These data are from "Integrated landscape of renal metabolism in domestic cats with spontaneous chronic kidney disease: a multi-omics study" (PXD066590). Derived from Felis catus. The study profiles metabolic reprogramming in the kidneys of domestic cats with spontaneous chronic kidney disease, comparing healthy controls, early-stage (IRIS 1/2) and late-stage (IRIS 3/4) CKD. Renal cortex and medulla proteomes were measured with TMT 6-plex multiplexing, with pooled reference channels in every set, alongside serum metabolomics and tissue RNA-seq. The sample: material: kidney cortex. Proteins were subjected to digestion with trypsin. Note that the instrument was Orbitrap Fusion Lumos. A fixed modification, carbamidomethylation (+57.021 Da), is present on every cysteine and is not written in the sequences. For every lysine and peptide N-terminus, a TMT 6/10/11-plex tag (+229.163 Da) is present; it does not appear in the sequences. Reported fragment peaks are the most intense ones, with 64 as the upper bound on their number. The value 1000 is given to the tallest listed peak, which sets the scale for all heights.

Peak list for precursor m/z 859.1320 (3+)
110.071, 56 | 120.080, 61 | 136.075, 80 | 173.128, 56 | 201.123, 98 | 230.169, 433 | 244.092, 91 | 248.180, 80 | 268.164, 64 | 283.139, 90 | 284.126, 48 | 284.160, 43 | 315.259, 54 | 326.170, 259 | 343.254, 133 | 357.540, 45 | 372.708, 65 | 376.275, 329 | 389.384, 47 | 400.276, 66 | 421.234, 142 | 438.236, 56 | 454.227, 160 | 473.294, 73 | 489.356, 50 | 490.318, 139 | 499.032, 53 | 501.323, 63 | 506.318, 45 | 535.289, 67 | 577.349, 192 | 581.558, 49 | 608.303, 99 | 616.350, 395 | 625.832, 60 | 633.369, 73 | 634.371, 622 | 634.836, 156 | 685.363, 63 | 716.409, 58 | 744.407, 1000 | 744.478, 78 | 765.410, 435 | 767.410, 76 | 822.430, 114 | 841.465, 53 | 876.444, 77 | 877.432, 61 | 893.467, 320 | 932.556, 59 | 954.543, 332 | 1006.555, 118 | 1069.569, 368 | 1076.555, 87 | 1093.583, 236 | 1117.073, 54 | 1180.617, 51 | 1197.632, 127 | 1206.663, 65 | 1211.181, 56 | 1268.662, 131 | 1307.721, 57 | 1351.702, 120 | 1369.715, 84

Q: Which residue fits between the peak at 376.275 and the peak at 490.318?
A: The peaks are 114.043 apart, matching asparagine (N) with residue mass 114.043.

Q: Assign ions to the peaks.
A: y1 (376.275) | y2 (490.318) | y3 (577.349) | y4 (634.371) | y5 (765.410) | y6 (893.467) | y7 (1006.555) | y8 (1093.583) | y9 (1206.663) | y10 (1307.721) | y19²⁺ (1117.073) | b1 (343.254) | b2 (400.276) | b3 (501.323) | b4 (616.350) | b5 (744.407) | b6 (841.465) | b7 (954.543) | b8 (1069.569) | b9 (1197.632) | b10 (1268.662) | b11 (1369.715) | y2-NH3 (473.294) | y6-NH3 (876.444) | y6-H2O²⁺ (438.236) | y8-NH3 (1076.555) | b11-H2O (1351.702) | a1 (315.259) | a5 (716.409) | internal IS-CO (173.128) | internal IS (201.123) | internal DQ (244.092) | internal PLD (326.170) | internal DQPL (454.227) | cleaved tag (230.169)

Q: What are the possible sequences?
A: LGTDQPLDQATISLQMGSNK
P(correct): 0.99
Close rivals: n/a

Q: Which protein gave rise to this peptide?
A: Calponin (CNN1, A0ABI7ZW27), residues 216 to 235.

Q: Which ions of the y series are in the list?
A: y1, y2, y3, y4, y5, y6, y7, y8, y9, y10 and y19.

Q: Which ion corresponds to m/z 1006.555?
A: m/z 1006.555 corresponds to y7, i.e. the last 7 residues (LQMGSNK), charge 1+.